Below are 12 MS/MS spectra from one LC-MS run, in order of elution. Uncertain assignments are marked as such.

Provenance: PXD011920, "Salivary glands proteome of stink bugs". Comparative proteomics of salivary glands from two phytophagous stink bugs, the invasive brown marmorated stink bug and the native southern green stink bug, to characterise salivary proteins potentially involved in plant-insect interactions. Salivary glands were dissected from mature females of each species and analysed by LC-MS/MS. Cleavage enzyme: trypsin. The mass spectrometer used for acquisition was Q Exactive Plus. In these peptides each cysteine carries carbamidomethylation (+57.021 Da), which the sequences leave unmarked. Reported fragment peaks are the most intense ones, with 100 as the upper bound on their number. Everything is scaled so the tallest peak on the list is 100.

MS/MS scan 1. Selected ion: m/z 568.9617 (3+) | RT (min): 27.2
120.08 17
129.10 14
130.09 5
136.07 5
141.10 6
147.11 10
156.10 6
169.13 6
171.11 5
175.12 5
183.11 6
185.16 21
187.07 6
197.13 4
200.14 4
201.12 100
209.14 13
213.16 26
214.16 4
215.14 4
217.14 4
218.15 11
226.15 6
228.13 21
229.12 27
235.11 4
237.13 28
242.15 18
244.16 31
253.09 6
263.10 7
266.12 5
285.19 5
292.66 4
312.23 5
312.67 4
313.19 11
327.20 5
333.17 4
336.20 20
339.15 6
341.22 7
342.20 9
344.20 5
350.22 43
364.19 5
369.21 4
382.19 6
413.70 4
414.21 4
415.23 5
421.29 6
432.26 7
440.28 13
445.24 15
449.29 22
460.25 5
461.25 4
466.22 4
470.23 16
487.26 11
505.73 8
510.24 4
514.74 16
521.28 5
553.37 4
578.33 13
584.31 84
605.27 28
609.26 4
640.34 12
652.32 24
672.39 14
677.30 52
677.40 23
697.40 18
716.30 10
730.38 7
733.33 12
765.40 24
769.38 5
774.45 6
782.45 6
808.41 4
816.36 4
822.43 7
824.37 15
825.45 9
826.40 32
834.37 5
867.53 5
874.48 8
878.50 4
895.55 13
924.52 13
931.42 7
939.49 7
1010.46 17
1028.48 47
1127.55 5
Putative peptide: not identified

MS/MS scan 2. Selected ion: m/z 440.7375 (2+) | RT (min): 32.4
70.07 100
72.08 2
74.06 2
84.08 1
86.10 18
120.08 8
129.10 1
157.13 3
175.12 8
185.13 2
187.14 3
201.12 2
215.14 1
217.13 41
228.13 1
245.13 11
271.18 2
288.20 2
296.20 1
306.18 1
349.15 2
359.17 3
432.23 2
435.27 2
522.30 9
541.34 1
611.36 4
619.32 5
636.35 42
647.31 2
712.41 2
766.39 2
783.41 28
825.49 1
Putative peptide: MINSFLR
Reliability: 0.85
Error: -3.6 ppm; Backbone bonds with an ion: 5 of 6; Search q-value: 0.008
Fragment annotation: 175.12 = y1; 288.20 = y2; 435.27 = y3; 522.30 = y4; 636.35 = y5; 245.13 = b2; 359.17 = b3; 271.18 = y2-NH3; 619.32 = y5-NH3; 432.23 = parent-NH3 2+; 228.13 = internal IN; 349.15 = internal NSF; 86.10 = immonium L/I; 120.08 = immonium F

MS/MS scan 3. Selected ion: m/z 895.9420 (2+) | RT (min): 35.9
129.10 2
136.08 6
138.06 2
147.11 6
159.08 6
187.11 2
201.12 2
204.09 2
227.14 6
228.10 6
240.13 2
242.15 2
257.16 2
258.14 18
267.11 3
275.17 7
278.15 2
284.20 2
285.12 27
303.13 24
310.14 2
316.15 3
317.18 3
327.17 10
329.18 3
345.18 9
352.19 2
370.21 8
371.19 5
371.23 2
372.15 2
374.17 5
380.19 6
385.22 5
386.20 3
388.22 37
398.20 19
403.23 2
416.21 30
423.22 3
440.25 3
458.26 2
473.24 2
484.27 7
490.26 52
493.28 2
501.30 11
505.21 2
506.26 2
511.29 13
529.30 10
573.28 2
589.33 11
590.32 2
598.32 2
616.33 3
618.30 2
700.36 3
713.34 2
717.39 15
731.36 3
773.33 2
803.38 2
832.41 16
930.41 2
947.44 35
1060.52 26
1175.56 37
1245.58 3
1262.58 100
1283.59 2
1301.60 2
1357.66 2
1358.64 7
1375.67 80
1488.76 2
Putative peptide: unidentified

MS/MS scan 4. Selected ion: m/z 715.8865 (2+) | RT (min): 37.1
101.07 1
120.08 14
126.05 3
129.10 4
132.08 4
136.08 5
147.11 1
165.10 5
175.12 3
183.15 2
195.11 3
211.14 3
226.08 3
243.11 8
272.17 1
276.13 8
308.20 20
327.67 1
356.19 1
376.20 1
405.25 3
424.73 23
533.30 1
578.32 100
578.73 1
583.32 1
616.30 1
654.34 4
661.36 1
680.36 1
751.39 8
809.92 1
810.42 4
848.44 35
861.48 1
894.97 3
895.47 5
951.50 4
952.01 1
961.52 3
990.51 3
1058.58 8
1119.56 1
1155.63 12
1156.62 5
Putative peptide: FQPPLPPPPPMGR
Reliability: 0.90
Error: +3.1 ppm; Backbone bonds with an ion: 6 of 12; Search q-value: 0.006
Fragment annotation: 175.12 = y1; 654.34 = y6; 327.67 = y6 2+; 751.39 = y7; 376.20 = y7 2+; 848.44 = y8; 424.73 = y8 2+; 1058.58 = y10; 1155.63 = y11; 578.32 = y11 2+; 276.13 = b2; 583.32 = b5; 183.15 = internal PL-CO; 195.11 = internal PP; 211.14 = internal PL; 308.20 = internal PPL; 405.25 = internal PPLP; 101.07 = immonium Q; 120.08 = immonium F

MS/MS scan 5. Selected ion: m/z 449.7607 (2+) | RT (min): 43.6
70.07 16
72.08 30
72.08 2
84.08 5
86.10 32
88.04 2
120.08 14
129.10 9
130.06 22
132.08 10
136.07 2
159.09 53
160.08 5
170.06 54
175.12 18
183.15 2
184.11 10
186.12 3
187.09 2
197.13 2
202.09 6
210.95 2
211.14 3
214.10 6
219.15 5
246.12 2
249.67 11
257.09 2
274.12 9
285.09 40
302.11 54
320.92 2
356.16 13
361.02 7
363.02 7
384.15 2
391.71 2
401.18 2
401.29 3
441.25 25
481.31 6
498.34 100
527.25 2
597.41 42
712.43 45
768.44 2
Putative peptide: not identified

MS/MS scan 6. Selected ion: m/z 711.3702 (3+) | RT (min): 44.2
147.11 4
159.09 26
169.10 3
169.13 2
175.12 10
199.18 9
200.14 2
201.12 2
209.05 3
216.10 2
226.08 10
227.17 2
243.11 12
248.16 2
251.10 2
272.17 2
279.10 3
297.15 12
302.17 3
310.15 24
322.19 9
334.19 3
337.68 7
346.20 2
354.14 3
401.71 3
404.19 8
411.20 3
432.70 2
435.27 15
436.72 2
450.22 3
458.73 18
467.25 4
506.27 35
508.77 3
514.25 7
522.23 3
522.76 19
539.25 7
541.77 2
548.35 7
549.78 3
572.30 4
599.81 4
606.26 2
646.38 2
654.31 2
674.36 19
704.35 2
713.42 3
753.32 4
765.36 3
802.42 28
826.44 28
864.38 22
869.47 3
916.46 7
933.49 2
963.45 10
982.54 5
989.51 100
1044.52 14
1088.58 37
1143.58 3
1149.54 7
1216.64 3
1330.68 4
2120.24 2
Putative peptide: no peptide assigned

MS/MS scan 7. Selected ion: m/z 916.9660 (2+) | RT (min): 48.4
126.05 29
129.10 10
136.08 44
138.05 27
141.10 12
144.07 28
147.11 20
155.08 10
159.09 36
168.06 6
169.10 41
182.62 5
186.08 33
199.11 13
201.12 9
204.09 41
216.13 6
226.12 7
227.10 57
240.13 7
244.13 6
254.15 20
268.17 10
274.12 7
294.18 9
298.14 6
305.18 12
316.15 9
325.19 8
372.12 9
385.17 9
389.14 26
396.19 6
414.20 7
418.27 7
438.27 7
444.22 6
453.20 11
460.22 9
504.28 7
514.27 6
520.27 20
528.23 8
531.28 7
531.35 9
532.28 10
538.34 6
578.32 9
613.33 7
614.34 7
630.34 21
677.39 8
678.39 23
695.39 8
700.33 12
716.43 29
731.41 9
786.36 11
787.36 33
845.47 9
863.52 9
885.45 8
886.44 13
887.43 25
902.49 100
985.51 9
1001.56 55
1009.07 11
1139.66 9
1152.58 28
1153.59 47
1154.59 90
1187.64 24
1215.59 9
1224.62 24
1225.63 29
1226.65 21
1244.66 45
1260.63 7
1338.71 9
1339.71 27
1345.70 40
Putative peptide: WSDVTGWVGEGGALLGTK
Reliability: 0.99
Error: +3.8 ppm; Backbone bonds with an ion: 12 of 17; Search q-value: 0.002
Fragment annotation: 147.11 = y1; 305.18 = y3; 531.35 = y5; 716.43 = y8; 845.47 = y9; 902.49 = y10; 1001.56 = y11; 1187.64 = y12; 1244.66 = y13; 1345.70 = y14; 274.12 = b2; 389.14 = b3; 129.10 = y1-H2O; 1226.65 = y13-H2O; 298.14 = internal DVT-H2O; 316.15 = internal DVT; 444.22 = internal VTGW; 159.09 = immonium W

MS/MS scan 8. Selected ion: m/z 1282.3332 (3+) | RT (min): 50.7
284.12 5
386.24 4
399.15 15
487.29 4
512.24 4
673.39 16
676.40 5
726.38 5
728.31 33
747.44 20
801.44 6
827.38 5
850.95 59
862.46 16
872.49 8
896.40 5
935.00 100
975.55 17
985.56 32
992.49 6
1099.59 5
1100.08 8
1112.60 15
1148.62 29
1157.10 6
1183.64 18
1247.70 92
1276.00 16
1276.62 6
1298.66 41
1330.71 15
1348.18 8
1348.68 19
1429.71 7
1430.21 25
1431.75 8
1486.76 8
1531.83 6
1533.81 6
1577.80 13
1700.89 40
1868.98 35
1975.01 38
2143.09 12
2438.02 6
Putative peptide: unidentified

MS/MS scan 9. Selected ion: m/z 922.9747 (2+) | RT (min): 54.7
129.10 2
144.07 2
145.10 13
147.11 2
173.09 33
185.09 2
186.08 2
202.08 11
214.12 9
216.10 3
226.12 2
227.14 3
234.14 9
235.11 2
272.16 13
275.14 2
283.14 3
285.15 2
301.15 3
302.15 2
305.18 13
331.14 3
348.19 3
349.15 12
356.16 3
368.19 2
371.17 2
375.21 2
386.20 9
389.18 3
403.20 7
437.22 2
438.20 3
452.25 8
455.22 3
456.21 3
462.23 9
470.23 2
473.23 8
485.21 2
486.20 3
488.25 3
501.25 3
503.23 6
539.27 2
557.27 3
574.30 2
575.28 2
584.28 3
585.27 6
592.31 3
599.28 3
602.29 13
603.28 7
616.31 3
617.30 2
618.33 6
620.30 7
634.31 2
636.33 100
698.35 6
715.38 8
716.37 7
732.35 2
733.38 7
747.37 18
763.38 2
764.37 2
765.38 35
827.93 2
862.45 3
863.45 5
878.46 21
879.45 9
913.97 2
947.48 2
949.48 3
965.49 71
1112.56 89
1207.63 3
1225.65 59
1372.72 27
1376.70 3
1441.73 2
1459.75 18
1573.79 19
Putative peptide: not identified

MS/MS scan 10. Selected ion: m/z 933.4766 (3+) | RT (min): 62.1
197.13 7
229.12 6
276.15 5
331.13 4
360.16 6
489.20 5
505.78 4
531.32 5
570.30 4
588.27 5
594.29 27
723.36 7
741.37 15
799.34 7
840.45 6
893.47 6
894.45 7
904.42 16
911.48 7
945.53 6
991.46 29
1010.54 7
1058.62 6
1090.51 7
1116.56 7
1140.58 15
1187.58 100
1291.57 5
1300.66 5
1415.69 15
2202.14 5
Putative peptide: EEALANIVAVEMIDLPVSDEEAAIEK
Reliability: 0.90
Error: +4.9 ppm; Backbone bonds with an ion: 12 of 25; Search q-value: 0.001
Fragment annotation: 276.15 = y2; 531.32 = y5; 904.42 = y8; 991.46 = y9; 1090.51 = y10; 1187.58 = y11; 594.29 = y11 2+; 1300.66 = y12; 1415.69 = y13; 741.37 = b7; 840.45 = b8; 911.48 = b9; 1010.54 = b10; 723.36 = b7-H2O; 893.47 = b9-H2O; 894.45 = b9-NH3; 197.13 = internal PV; 229.12 = internal VE; 360.16 = internal VEM; 489.20 = internal EMID

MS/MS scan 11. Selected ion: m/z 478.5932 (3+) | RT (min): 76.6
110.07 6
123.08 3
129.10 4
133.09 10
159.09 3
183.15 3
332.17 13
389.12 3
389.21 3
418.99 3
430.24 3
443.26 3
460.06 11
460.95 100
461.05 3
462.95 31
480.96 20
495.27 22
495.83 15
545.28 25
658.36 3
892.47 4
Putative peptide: none found

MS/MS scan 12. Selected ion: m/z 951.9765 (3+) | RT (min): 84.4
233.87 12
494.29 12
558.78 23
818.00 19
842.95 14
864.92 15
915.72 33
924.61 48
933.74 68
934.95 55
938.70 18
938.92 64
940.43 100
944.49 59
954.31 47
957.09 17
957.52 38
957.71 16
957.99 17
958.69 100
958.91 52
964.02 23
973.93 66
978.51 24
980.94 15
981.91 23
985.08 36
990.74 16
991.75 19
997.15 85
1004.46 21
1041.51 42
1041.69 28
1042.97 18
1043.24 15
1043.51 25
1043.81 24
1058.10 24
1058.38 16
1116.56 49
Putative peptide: no confident match